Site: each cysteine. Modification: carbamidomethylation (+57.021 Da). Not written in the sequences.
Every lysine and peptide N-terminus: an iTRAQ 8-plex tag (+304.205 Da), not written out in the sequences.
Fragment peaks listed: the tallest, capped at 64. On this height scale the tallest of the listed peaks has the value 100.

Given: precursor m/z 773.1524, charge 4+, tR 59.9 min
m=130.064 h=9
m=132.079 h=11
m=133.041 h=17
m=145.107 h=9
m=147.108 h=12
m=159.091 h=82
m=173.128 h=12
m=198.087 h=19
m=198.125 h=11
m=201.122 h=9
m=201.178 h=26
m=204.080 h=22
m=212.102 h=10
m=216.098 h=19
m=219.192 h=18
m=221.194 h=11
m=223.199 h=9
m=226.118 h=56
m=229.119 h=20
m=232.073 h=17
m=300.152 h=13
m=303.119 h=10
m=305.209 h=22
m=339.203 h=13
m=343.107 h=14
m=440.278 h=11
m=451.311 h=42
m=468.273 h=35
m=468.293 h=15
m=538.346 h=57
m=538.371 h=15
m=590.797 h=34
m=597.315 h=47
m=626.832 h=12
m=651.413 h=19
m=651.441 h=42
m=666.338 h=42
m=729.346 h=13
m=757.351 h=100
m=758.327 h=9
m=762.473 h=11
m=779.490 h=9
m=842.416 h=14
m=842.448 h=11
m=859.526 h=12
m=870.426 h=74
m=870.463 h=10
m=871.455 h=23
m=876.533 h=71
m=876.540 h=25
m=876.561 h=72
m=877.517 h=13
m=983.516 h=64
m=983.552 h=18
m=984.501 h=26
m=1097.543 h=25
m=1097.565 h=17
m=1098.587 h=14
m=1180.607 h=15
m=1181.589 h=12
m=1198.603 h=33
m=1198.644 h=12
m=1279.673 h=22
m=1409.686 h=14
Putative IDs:
  YECLLNTVEACAIDAWPQLSK, secure, 99%
Modified residues: only the fixed ones; Measured neutral mass: 3088.580 Da; Order not shown by the fragments: V8-W16
Peak assignments:
  757.35 b3
  159.09 imm W
  870.43 b4
  983.52 b5
  538.35 y2
  226.12 internal PQ
  597.32 b2
  651.44 y3
  451.31 y1
  468.27 b1
  1198.60 b7
  876.54 y5
  1279.67 b8-H2O
  204.08 internal AC-CO
  305.21 intact tag
  229.12 internal VE
  216.10 internal NT
  198.09 internal NT-H2O
  1097.57 b6
  232.07 internal AC
  133.04 imm C(cam)
  1180.61 b7-H2O
  1409.69 b9-NH3
  729.35 a3
  300.15 internal VEA
  339.20 internal PQL
  859.53 y5-NH3
  173.13 internal TV-CO
  1181.59 b7-NH3
  762.47 y4-NH3
  440.28 a1
  201.12 internal TV
  779.49 y4

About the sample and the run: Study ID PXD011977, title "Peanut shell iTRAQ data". Sample source (organism): Arachis hypogaea. The sample: run type: fraction series; material: shell; extract: high-pH reversed-phase peptide fraction; itraq channels: mixed treatment conditions. Proteins were proteolysed with trypsin. Spectra from TripleTOF 5600.